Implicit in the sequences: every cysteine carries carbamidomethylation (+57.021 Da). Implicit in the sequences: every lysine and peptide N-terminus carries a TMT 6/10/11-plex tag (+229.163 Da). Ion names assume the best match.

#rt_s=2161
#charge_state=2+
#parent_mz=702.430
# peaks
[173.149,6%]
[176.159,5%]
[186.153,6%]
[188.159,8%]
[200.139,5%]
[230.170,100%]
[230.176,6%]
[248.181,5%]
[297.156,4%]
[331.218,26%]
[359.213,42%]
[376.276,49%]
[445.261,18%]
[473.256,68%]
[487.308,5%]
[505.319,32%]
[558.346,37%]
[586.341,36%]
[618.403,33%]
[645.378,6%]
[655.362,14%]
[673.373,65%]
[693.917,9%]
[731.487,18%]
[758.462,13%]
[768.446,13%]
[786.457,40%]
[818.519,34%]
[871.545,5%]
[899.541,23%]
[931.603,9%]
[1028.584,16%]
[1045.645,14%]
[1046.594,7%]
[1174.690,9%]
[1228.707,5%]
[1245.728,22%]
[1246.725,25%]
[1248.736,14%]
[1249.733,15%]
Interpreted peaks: 230.170 [whole tag]; 331.218 [a1]; 359.213 [b1]; 376.276 [y1]; 445.261 [a2]; 473.256 [b2]; 487.308 [y2-H2O]; 505.319 [y2]; 558.346 [a3]; 586.341 [b3]; 618.403 [y3]; 645.378 [a4]; 655.362 [b4-H2O]; 673.373 [b4]; 693.917 [precursor-NH3(2+)]; 731.487 [y4]; 758.462 [a5]; 768.446 [b5-H2O]; 786.457 [b5]; 818.519 [y5]; 871.545 [a6]; 899.541 [b6]; 931.603 [y6]; 1028.584 [b7]; 1045.645 [y7]
Potential peptides:
1. ENISLLEK [0.99]
Theoretical neutral mass: 1402.8437 Da | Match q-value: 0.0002 | Order taken from the database: none

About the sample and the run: The specimen is from Rattus norvegicus. Conditions of this sample: material: whole brain. Protein cleavage by trypsin. MS2 spectra: HCD, acquired on Orbitrap Fusion.